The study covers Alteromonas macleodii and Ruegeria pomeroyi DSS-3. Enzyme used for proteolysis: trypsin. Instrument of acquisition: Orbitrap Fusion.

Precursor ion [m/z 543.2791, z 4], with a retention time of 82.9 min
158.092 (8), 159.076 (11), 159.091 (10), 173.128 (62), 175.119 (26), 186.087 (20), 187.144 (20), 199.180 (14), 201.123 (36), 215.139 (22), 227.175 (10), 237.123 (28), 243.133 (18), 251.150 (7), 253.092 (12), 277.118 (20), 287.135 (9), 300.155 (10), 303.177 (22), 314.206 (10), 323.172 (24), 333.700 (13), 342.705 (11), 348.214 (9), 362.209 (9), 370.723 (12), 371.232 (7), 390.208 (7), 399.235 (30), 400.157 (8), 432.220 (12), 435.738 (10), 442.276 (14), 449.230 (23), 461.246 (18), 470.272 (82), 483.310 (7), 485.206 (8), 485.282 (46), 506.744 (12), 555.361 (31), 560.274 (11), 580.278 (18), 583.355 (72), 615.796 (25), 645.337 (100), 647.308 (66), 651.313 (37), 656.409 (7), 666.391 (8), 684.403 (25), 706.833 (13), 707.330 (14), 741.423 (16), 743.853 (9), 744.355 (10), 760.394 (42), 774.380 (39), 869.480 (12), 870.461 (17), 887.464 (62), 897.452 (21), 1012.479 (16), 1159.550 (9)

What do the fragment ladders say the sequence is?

Neutral mass 2169.087 Da (precursor m/z 543.2791, 4+).

From a start of water plus a proton (19.018), the y ions read from the C-terminal end:
y1 175.119: +156.101 = R
y? 303.177: +128.058 = possibly Q, or A + G
y? 432.220: +129.043 = E
y? 560.274: +128.054 = Q
y? 647.308: +87.034 = S
y? 760.394: +113.086 = L/I
y? 897.452: +137.058 = H
y? 1012.479: +115.027 = D
y? 1159.550: +147.071 = F
How far from the last y ion to MH+? 1010.54 = residues not identified by this step

The b ions, taken from the N-terminus, build up from a proton (1.007):
b? 399.235: +398.228 = residues not identified by this step
b? 470.272: +71.037 = A
b? 583.355: +113.083 = L/I
b? 684.403: +101.048 = T
b? 741.423: +57.020 = G
b? 869.480: +128.057 = Q

Between the cleavages of b 869.480 and y 1159.550, by the precursor mass: 142.07 = maybe A + A

What the steps support is [gap 398.228]ALTGQ[gap 142.07]FDHLSQE[gap 128.058]R; they leave the rest open. Each L may be isoleucine.

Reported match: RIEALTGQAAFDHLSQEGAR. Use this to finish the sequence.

RIE accounts for the 398.228 gap (calc. 398.228).
AA accounts for the 142.07 gap (calc. 142.074).
GA accounts for the 128.058 gap (calc. 128.059).
The whole peptide comes to 2169.093 Da, against 2169.087 measured.

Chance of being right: 99%
Assignments: 470.272 -> b4, 583.355 -> b5, 647.308 -> y6, 173.128 -> internal LS-CO, 760.394 -> y7, 651.313 -> y12++, 201.123 -> internal LS, 555.361 -> a5, 399.235 -> b3, 175.119 -> y1, 684.403 -> b6, 615.796 -> y11++, 449.230 -> y8++, 303.177 -> y3, 215.139 -> internal LT, 897.452 -> y8, 186.087 -> internal GQ, 187.144 -> internal LT-CO, 580.278 -> y10++, 243.133 -> internal IE, 1012.479 -> y9, 741.423 -> b7, 707.330 -> y13-NH3++ M+1, 442.276 -> a4, 706.833 -> y13-NH3++, 333.700 -> b6-H2O++, 869.480 -> b8, 432.220 -> y4, 506.744 -> y9++, 253.092 -> internal DH, 342.705 -> b6++, 159.076 -> internal TG, 560.274 -> y5, 744.355 -> y14++ M+1, 743.853 -> y14++, 287.135 -> internal TGQ, 1159.550 -> y10, 362.209 -> b7-H2O++, 158.092 -> y1-NH3, 666.391 -> b6-H2O, 656.409 -> a6, 251.150 -> internal HL